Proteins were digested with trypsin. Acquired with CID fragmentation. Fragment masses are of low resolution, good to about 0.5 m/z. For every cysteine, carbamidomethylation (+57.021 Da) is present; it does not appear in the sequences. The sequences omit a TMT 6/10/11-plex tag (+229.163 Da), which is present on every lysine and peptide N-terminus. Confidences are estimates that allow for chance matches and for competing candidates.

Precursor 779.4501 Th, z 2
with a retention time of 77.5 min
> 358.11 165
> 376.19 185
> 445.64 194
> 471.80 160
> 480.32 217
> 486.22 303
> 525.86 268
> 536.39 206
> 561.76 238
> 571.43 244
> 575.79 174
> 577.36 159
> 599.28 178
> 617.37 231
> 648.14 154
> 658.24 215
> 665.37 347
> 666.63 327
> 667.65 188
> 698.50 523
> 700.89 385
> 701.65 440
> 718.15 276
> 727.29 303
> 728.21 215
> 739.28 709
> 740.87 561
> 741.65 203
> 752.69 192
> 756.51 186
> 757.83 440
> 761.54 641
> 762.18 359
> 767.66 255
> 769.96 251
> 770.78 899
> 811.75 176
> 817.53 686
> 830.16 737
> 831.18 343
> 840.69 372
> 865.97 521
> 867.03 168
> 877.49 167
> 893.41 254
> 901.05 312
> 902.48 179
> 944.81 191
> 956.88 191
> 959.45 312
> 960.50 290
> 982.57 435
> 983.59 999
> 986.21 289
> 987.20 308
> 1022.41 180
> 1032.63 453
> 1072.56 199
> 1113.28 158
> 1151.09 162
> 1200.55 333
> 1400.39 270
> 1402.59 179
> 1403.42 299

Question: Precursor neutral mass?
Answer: First m/z − 1.00728, then × 2: 1556.886 Da.

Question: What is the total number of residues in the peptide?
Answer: The peptide is 11 residues long.

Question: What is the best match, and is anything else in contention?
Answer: QQLQLSLQNTR (98%)

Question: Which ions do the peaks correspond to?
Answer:
1200.55: y10
959.45: y8
486.22: b2
727.29: b4
571.43: a3
480.32: y8^2+
1072.56: y9
599.28: b3
358.11: b1